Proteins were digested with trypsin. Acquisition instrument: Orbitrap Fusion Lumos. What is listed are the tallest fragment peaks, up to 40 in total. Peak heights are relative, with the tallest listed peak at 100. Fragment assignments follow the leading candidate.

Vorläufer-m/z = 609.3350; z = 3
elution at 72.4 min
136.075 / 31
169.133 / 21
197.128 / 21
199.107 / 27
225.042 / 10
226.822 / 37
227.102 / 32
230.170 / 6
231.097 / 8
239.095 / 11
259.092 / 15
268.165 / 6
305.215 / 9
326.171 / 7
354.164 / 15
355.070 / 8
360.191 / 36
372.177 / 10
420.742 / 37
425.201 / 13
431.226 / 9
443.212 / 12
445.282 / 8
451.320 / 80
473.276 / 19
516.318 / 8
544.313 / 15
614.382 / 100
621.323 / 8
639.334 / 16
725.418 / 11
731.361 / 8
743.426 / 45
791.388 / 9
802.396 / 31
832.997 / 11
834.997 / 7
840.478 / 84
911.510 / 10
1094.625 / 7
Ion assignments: 451.320: y1; 614.382: y2; 743.426: y3; 840.478: y4; 420.742: y4^2+; 911.510: y5; 259.092: b2; 372.177: b3; 443.212: b4; 639.334: b6; 802.396: b7; 725.418: y3-H2O; 354.164: b3-H2O; 425.201: b4-H2O; 621.323: b6-H2O; 231.097: a2; 169.133: internal PV-CO; 197.128: internal PV; 199.107: internal PE-CO; 227.102: internal PE; 268.165: internal APV; 360.191: internal PVY; 431.226: internal APVY; 473.276: internal PVYL; 544.313: internal PVYLA; 136.075: imm. Y; 305.215: whole tag
Sequences that fit: {"EEIAPVYLAPEYK[+304.2071]": "99%"}
Modifications: a TMTpro tag on K13
Calculated mass: 1824.9834 Da
Error: -0.1 ppm
Matched intensity: 84%
Bond coverage: 10 of 12
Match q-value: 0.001
Organism: Bdellovibrio bacteriovorus
Neutral mass: 1824.983 Da
Residues whose order the peaks leave open: P5-V6